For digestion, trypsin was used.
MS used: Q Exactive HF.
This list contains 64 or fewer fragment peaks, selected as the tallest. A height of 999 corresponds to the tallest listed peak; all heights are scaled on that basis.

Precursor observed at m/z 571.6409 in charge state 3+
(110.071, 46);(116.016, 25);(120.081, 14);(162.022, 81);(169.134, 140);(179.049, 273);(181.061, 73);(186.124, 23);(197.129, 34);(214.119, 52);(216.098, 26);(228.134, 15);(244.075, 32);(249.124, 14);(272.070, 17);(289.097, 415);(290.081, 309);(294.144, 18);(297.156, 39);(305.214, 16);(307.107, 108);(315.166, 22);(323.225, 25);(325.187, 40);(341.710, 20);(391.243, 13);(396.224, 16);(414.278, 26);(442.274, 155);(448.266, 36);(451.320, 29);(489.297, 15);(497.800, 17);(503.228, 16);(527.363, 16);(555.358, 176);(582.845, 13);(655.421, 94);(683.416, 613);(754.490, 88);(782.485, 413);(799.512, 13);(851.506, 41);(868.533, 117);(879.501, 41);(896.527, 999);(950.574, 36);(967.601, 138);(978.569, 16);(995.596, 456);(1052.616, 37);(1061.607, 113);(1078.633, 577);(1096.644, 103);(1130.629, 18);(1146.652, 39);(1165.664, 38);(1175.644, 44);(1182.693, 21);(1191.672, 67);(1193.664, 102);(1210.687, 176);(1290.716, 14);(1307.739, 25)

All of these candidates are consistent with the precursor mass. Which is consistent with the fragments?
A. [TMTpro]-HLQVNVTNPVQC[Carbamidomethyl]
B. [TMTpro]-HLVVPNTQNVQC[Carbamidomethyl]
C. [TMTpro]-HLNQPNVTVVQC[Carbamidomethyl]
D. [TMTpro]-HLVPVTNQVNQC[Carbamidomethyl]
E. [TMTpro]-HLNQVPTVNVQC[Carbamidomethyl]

Option A: [TMTpro]-HLQVNVTNPVQC[Carbamidomethyl].

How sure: 99%
Peak assignments: 110.071 -> imm(H) | 169.134 -> int PV-CO | 179.049 -> y1 | 186.124 -> int VN-CO | 197.129 -> int PV | 214.119 -> int VN | 216.098 -> int TN | 228.134 -> int QV | 289.097 -> y2-H2O | 290.081 -> y2-NH3 | 297.156 -> int NVT-H2O | 305.214 -> intact tag | 307.107 -> y2 | 315.166 -> int NVT | 325.187 -> int PVQ | 414.278 -> a1 | 442.274 -> b1 | 489.297 -> b6-H2O 2+ | 503.228 -> y4 | 527.363 -> a2 | 555.358 -> b2 | 655.421 -> a3 | 683.416 -> b3 | 754.490 -> a4 | 782.485 -> b4 | 868.533 -> a5 | 879.501 -> b5-NH3 | 896.527 -> b5 | 967.601 -> a6 | 978.569 -> b6-NH3 | 995.596 -> b6 | 1078.633 -> b7-H2O | 1096.644 -> b7 | 1182.693 -> a8 | 1193.664 -> b8-NH3 | 1210.687 -> b8 | 1290.716 -> b9-NH3 | 1307.739 -> b9